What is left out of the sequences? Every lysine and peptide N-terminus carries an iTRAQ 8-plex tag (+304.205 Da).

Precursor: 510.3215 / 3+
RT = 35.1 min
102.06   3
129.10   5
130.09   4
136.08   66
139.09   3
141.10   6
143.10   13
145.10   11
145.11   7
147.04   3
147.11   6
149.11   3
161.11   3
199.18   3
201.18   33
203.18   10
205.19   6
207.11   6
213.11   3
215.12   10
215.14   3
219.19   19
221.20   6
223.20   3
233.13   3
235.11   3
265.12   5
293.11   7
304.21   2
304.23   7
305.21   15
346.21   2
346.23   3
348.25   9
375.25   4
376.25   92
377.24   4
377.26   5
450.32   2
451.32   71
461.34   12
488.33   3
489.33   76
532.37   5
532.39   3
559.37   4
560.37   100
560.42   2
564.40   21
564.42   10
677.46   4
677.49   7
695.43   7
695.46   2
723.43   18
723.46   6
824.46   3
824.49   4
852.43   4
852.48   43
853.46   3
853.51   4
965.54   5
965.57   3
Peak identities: 102.06 -> imm E | 136.08 -> imm Y | 207.11 -> int AY-CO | 235.11 -> int AY | 265.12 -> int YE-CO | 293.11 -> int YE | 305.21 -> intact tag | 348.25 -> a1 | 376.25 -> b1 | 451.32 -> y1 | 461.34 -> a2 | 489.33 -> b2 | 532.37 -> a3 | 560.37 -> b3 | 564.40 -> y2 | 677.49 -> y3 | 695.43 -> a4 | 723.43 -> b4 | 824.49 -> a5 | 852.48 -> b5 | 965.57 -> b6
First choice: AIAYELIK
Confidence: near certain
Other contenders: n/a
Modified residues: only the fixed ones | Monoisotopic mass: 1527.9486 Da | Precursor mass error: -3.9 ppm | Explained intensity: 70% | Cleavages seen: 7 of 7 | Measured neutral mass: 1527.943 Da | Residues the ladder does not order: none

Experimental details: Sample species: Thermococcus eurythermalis. Sample conditions: strain: A501; material: cells; medium: Thermococcales rich medium; time: mid-exponential phase; mixed conditions: pH 4, pH 7 (control), pH 9; genome: CP008887-CP008888. The digest was prepared with trypsin. Instrument of acquisition: TripleTOF 5600.